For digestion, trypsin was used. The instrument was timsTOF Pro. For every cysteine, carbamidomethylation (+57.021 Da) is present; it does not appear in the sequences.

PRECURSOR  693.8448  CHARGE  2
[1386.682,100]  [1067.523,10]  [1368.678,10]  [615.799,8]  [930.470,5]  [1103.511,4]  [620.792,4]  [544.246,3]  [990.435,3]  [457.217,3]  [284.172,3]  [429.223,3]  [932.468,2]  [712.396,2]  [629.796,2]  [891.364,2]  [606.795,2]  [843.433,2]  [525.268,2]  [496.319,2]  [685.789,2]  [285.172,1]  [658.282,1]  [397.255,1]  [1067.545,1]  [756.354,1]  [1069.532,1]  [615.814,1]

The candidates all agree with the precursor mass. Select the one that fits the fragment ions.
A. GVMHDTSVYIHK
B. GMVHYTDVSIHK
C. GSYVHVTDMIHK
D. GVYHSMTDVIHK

It's D: GVYHSMTDVIHK. b and y ion matches: 6 for A, 5 for B, 7 for C and 14 for D.

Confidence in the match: 0.99
Peaks accounted for: y2 (284.172), y3 (397.255), a4 (429.223), b4 (457.217), y4 (496.319), y9-H2O²⁺ (525.268), b5 (544.246), y10-H2O²⁺ (606.795), y10²⁺ (615.799), b11²⁺ (620.792), y6 (712.396), y7 (843.433), b8 (891.364), y8 (930.470), b9 (990.435), y9 (1067.523), b10 (1103.511), precursor (1386.682)